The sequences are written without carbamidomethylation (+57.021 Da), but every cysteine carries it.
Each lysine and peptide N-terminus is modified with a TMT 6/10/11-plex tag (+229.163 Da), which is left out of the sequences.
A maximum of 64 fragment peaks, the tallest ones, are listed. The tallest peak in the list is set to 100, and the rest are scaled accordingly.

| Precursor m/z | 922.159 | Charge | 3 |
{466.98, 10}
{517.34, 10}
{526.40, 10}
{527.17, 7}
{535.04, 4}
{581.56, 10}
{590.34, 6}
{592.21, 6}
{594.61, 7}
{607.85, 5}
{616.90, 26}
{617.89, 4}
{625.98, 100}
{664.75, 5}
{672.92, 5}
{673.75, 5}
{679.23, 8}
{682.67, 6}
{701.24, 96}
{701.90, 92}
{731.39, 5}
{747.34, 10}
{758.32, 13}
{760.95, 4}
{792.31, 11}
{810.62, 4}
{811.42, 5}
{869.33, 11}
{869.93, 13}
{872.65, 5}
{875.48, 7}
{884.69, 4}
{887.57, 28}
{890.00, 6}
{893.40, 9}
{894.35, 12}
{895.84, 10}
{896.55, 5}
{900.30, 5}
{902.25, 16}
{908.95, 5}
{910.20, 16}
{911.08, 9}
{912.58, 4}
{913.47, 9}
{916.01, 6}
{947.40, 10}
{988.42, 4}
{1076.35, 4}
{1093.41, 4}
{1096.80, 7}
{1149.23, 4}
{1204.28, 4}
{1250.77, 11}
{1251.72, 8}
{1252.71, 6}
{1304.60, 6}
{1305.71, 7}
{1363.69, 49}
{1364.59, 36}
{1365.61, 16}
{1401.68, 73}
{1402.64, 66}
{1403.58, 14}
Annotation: {"747.34": "y6", "947.40": "y8", "1304.60": "y11", "1401.68": "y12", "701.24": "y12²⁺", "758.32": "y13²⁺", "1204.28": "y22²⁺", "592.21": "b3", "679.23": "b4", "792.31": "b5", "893.40": "b6", "526.40": "b8²⁺", "1250.77": "b10", "625.98": "b10²⁺", "1363.69": "b11", "875.48": "b6-H2O", "1251.72": "b10 isotope", "1364.59": "b11 isotope", "1402.64": "y12 isotope"}
Candidate: QYASLTGTQALPPLFSLGYHQSR (confidence 99%)
Modified residues: only the fixed ones; Elemental formula: C123[13C]4H195N32[15N]O36; Backbone bonds with an ion: 11 of 22; From protein: Neutral alpha-glucosidase AB (Ganab, Q8BHN3); Position in protein: 378-400; Observed mass: 2763.455 Da

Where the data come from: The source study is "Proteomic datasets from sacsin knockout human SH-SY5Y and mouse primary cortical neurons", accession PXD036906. Organism(s): Mus musculus. Proteolytic enzyme: trypsin. Fragmentation mode: CID. Fragments were measured at unit resolution, so match them within 0.5 m/z.